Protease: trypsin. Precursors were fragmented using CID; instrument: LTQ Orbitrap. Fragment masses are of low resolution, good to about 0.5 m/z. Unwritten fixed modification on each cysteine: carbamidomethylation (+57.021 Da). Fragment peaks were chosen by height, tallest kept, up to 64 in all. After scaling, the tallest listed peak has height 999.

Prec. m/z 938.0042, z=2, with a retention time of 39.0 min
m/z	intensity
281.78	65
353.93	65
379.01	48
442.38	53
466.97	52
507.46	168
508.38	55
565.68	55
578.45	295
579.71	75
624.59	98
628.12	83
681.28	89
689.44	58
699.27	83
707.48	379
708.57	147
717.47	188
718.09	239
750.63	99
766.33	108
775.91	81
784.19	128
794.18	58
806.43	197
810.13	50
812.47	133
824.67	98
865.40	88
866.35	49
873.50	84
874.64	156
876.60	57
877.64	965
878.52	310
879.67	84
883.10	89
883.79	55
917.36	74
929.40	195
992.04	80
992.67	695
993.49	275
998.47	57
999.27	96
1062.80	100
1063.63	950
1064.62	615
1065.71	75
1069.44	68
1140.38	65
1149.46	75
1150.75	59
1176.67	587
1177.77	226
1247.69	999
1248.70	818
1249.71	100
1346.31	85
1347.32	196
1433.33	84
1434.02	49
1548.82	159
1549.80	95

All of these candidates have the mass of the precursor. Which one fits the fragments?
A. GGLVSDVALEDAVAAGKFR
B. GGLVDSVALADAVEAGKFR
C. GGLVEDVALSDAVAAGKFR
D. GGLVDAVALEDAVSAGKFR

B, i.e. GGLVDSVALADAVEAGKFR.

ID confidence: 99%
Fragment assignments:
442.38 b5
507.46 y4
508.38 y4 iso1
578.45 y5
624.59 y12++
681.28 b8-H2O
689.44 y6-H2O
707.48 y6
708.57 y6 iso1
717.47 y14++
806.43 y7
812.47 b9
824.67 y16++
877.64 y8
878.52 y8 iso1
929.40 precursor-H2O++
992.67 y9
993.49 y9 iso1
998.47 b11
1063.63 y10
1064.62 y10 iso1
1150.75 b13-H2O
1176.67 y11
1177.77 y11 iso1
1247.69 y12
1248.70 y12 iso1
1434.02 y14
1548.82 y15
1549.80 y15 iso1